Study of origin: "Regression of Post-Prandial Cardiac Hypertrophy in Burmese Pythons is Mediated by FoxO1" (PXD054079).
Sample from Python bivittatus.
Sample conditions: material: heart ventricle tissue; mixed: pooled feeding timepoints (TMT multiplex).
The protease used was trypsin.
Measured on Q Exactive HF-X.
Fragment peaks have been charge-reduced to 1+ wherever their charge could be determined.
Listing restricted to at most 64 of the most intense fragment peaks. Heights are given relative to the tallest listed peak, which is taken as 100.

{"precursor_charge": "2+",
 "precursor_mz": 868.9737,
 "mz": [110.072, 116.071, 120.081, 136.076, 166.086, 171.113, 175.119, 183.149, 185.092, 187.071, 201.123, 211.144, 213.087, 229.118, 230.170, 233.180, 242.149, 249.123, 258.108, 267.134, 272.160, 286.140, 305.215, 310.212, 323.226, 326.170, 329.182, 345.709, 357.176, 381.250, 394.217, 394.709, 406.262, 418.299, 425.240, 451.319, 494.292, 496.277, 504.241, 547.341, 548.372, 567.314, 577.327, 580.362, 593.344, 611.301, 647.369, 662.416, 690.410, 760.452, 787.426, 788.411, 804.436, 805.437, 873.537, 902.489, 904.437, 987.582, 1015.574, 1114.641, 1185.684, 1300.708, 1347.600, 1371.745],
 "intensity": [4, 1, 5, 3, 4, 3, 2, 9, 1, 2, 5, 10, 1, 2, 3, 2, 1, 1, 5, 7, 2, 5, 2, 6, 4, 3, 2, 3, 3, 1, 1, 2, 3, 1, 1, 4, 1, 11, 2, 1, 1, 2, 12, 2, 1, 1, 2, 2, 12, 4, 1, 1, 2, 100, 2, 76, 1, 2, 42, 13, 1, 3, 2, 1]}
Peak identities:
b5	805.437
b6	902.489
b7	1015.574
b8	1114.641
b4	690.410
b3	577.327
int(PLVAD)	496.277
int(PL)	211.144
int(PL-CO)	183.149
y2	267.134
int(PLV)	310.212
int(VAD)	286.140
int(ADA)	258.108
imm. F	120.081
int(VT)	201.123
y1	166.086
b10	1300.708
b1	406.262
int(IDP)	326.170
int(VA)	171.113
int(VADA)	357.176
a4	662.416
whole tag	305.215
a7	987.582
int(ID)	229.118
int(AD)	187.071
int(PLVADA)	567.314
int(AVT)	272.160
b11	1371.745
y2-H2O	249.123
int(DPLV)	425.240
int(DP-CO)	185.092
int(PLVA)	381.250
b5-NH3	788.411
int(DP)	213.087
b9	1185.684
b5-H2O	787.426
Putative peptide: (tmtpro)-TGNIDPLVADAVTF
Certainty: confident, 99%
Runners-up: none found
Theoretical neutral mass: 1735.9317 Da
Intensity explained: 87%
Bonds covered: 12 of 13
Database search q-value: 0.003
Protein: Apolipoprotein B-100 (APOB, A0A9F3QUS3)
Protein positions: 381-394
Organism: Python bivittatus
Neutral mass: 1735.933 Da
Cleavage: one end was not made by the enzyme